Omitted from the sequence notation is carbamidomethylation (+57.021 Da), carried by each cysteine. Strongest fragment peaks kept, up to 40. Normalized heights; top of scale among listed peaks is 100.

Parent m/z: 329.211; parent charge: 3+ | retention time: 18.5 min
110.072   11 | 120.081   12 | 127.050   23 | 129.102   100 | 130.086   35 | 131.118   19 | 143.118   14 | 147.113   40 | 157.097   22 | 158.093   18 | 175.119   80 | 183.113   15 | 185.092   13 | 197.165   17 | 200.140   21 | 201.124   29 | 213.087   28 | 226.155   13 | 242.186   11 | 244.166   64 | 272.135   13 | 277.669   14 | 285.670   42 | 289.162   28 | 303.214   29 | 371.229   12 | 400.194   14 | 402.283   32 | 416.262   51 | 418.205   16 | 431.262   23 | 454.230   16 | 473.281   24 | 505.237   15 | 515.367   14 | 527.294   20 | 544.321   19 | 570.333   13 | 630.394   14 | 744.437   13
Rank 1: KLNDLVKR
Probability: 0.99
Modified residues: none; Molecular formula: C43H80N14O12; Calculated monoisotopic mass: 984.6080 Da; Cleavages seen: 6 of 7; Source protein: EH domain-containing protein 2 (Ehd2, Q8BH64); Residues: 293-300
Identified fragments:
m/z 158.093: y1-17
m/z 175.119: y1
m/z 242.186: b2
m/z 303.214: y2
m/z 402.283: y3
m/z 454.230: b4-17
m/z 515.367: y4
m/z 630.394: y5
m/z 744.437: y6

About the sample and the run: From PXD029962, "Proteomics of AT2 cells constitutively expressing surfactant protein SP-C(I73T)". Derived from Mus musculus. Conditions of this sample: strain: C57BL/6J; material: isolated lung alveolar type 2 cells; genotype: wild type (WT/CreERT). The protein sample was treated with trypsin for digestion. Mass spectrometer Q Exactive HF, fragmentation HCD.